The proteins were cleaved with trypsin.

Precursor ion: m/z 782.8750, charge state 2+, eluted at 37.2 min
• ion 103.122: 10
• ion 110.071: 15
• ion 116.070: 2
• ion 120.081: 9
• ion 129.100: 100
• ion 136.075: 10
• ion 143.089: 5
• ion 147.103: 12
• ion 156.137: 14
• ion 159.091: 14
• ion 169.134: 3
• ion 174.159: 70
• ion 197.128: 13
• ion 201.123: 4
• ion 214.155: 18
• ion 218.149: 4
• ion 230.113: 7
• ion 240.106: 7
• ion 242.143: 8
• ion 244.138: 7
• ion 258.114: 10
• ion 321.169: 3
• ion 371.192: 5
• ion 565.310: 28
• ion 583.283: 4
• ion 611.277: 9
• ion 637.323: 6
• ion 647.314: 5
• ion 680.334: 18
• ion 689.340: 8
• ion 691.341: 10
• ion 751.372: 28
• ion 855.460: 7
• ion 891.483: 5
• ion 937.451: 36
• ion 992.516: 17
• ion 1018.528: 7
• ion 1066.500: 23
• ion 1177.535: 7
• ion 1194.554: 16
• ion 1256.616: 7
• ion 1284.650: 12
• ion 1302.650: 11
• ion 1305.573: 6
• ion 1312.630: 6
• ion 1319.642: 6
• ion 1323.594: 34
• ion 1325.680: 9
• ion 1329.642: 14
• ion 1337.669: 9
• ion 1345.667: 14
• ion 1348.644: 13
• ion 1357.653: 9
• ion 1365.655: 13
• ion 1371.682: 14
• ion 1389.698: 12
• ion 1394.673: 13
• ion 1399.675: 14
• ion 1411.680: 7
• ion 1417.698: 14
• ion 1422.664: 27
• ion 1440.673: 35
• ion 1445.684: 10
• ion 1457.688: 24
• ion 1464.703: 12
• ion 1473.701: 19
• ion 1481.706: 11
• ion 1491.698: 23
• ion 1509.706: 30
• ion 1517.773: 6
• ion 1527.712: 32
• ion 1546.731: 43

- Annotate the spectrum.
  565.310 (y5), 680.334 (y6), 751.372 (y7), 937.451 (y8), 1066.500 (y9), 1194.554 (y10), 1323.594 (y11), 371.192 (b3), 1177.535 (y10-NH3), 1305.573 (y11-H2O), 214.155 (a2), 120.081 (immonium F), 159.091 (immonium W)

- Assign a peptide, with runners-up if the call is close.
  QIEQEWADGSFVR
Estimated confidence: 0.99